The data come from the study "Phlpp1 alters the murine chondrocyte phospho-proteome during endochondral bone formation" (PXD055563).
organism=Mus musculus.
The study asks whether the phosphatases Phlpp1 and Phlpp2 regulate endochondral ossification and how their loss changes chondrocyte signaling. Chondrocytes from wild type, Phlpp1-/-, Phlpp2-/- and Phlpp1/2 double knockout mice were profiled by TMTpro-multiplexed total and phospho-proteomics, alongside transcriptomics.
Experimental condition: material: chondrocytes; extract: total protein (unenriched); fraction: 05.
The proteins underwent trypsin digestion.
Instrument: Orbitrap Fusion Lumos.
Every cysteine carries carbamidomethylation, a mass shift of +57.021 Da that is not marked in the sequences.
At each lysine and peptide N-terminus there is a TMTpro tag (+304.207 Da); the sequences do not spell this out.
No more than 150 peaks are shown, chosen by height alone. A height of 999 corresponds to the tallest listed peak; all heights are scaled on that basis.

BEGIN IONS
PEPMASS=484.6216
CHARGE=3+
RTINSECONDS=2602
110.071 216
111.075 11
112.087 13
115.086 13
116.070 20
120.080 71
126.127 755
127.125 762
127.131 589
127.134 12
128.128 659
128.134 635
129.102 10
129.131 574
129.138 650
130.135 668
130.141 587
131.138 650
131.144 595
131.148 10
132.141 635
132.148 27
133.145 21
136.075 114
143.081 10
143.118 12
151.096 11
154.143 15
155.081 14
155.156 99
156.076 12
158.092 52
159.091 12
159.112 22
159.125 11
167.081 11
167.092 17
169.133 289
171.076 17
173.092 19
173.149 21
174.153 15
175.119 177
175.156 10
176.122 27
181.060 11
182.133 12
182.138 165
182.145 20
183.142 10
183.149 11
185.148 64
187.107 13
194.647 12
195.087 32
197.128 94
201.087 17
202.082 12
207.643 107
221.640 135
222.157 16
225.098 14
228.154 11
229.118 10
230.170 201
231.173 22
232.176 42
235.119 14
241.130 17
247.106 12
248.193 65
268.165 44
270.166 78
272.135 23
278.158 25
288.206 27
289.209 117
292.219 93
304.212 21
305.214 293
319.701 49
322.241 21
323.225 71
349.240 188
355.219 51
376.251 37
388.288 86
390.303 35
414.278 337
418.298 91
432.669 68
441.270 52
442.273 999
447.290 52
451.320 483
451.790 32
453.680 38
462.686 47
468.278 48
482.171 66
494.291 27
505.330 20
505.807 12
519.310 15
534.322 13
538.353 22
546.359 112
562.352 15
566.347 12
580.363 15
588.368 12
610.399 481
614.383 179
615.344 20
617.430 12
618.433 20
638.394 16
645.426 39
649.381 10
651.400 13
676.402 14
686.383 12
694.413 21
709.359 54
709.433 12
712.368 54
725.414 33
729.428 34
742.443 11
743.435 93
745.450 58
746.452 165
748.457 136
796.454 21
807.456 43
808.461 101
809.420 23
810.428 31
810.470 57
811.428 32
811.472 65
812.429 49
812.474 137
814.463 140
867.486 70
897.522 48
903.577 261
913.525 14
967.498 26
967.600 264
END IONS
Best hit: HPVAEYK
Est. probability: 99%
Modifications: only the fixed ones; Elemental formula: C55[13C]14H108N12[15N]4O17; Monoisotopic mass: 1450.8429 Da; Cleavages seen: 6 of 6; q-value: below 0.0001; Organism: Mus musculus; Order taken from the database: none
Ions assigned:
b1	442.27
tag reporter	127.13
tag reporter	126.13
tag reporter	130.14
tag reporter	128.13
tag reporter	129.14
tag reporter	131.14
tag reporter	128.13
tag reporter	132.14
tag reporter	131.14
tag reporter	127.13
tag reporter	130.14
tag reporter	129.13
y1	451.32
a3	610.40
a1	414.28
tag ion	305.21
immonium H	110.07
y2	614.38
y4	814.46
b1(2+)	221.64
immonium Y	136.08
b2(2+)	270.17
b4(2+)	355.22
b3(2+)	319.70
int. PVA	268.17
y3-H2O	725.41
tag reporter	132.15
tag reporter	133.15
y4-H2O	796.45
b3	638.39
y5	913.53
b4	709.43
tag reporter	127.13
immonium H isotope	111.08
tag reporter	131.15